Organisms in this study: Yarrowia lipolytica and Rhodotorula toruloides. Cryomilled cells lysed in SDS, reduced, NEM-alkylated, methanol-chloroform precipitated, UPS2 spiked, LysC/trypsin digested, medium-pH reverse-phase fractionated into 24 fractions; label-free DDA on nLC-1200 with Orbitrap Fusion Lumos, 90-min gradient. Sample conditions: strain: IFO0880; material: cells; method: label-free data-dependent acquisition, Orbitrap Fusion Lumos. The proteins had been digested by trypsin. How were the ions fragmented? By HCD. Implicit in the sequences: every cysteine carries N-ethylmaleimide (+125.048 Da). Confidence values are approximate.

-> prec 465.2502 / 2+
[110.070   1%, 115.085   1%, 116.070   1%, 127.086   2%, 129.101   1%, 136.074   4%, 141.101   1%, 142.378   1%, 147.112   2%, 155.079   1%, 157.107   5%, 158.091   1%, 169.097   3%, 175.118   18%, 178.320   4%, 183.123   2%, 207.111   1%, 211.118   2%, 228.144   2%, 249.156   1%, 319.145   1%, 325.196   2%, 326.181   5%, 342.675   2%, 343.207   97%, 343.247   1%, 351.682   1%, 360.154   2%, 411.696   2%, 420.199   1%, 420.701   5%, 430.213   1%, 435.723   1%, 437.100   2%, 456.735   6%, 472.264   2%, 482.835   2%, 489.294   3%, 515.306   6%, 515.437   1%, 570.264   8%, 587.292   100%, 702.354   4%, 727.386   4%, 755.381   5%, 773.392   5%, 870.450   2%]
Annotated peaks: y1 +R (175.118) | y3 +PA (343.207) | y6 +PFD (702.354) | y6++ (351.682) | y7 +A (773.392) | b2 +RA (228.144) | b3 +P (325.196) | b4 +F (472.264) | b5 +D (587.292) | b6++ +P (342.675) | b7 +A (755.381) | y1-H2O (157.107) | y1-NH3 (158.091) | y3-NH3 (326.181) | b2-NH3 (211.118) | b5-NH3 (570.264) | a7 (727.386) | precursor-NH3++ (456.735) | AP-CO internal (141.101) | AP internal (169.097) | PFD internal (360.154)
Top hit: RAPFDPAR
Certainty: 99%
PTMs: none; Mass error: -2.2 ppm; Explained intensity: 84%; Backbone bonds with an ion: 7 of 7; Observed mass: 928.486 Da